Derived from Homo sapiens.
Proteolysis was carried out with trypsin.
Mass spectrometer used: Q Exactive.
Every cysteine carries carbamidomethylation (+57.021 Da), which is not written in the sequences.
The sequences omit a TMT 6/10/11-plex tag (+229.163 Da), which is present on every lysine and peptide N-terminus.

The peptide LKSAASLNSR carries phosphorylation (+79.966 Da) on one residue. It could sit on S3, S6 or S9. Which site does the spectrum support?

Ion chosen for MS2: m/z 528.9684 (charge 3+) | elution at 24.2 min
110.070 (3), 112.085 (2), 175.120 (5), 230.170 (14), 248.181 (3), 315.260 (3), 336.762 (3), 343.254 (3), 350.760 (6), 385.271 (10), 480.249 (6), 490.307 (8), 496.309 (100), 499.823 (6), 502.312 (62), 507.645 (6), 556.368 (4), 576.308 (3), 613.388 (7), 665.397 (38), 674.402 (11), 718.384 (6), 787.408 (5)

With the modification at S3, the peptide reads LKS[+79.9663]AASLNSR. y5 at 576.308 and y7 at 718.384 will fit S3 but will not fit S6. Take y5 at 576.308 and y7 at 718.384: this evidence fits S3 and not S9.

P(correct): 99%
What each peak is: 175.120 y1 | 230.170 cleaved tag | 315.260 a1 | 343.254 b1 | 350.760 b2^2 | 385.271 b3-H3PO4^2 | 496.309 precursor-H3PO4^3 | 499.823 b6-H3PO4^2 | 556.368 b7-H3PO4^2 | 576.308 y5 | 613.388 b8-H3PO4^2 | 718.384 y7 | 787.408 y8-H3PO4